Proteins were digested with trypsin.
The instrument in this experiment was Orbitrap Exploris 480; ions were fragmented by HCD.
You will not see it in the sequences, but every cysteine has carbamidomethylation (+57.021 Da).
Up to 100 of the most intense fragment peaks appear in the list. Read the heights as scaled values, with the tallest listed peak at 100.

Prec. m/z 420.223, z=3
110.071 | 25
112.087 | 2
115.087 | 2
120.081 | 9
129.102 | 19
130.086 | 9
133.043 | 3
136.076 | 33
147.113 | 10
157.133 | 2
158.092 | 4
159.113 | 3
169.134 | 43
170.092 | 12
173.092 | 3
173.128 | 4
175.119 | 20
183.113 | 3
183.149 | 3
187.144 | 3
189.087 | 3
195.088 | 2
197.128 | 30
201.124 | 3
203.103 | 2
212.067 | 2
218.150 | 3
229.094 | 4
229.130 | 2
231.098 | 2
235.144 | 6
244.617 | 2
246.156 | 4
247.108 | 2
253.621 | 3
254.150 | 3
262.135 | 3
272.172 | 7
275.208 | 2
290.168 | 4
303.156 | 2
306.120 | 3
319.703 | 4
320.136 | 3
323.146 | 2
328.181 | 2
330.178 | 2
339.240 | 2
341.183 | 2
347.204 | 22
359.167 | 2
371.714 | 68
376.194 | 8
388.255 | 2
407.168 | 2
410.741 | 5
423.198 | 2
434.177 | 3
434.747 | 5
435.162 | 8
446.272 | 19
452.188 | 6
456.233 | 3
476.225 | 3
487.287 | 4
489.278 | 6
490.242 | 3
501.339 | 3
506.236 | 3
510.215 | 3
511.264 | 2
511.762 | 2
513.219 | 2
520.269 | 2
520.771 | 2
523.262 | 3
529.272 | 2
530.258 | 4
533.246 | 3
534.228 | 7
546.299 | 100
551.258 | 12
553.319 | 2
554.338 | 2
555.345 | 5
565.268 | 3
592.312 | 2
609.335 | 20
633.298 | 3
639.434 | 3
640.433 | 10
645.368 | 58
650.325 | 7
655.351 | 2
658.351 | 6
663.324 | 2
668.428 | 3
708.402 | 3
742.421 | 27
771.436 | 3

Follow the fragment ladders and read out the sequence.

At charge 3+, a precursor m/z of 420.223 gives a neutral mass of 1257.647 Da.

We read the y series from the C-terminus, starting from water plus a proton (19.018):
y1 175.119: +156.101 = R
y2 246.156: +71.037 = A
y3 347.204: +101.048 = T
y4 446.272: +99.068 = V
y5 609.335: +163.063 = Y
y6 708.402: +99.067 = V
Last y -> MH+ (whole peptide): 550.25 = an open gap

b ladder, starting at 1.007 for a proton, read from the N-terminus:
b 323.146: +322.139 = an open gap
b 452.188: +129.042 = E
b 551.258: +99.070 = V
b 650.325: +99.067 = V

Combined: <gap 322.139>EVVYVTAR. These steps give only the mass of each gap.

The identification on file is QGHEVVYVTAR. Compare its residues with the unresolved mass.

- QGH: calculated 322.139, observed 322.139
Peptide mass: 1257.647 Da (calculated).

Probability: 0.99
Annotation: 136.08 is imm(Y) | 110.07 is imm(H) | 347.20 is y3 | 609.34 is y5 | 175.12 is y1 | 446.27 is y4 | 551.26 is b5 | 435.16 is b4-NH3 | 650.33 is b6 | 534.23 is b5-NH3 | 452.19 is b4 | 246.16 is y2 | 158.09 is a2 | 708.40 is y6 | 533.25 is b5-H2O | 306.12 is b3-NH3 | 633.30 is b6-NH3 | 523.26 is a5 | 434.18 is b4-H2O | 229.13 is y2-NH3 | 323.15 is b3 | 112.09 is imm(R-NH3) | 592.31 is y5-NH3 | 423.20 is GHEV internal | 330.18 is y3-NH3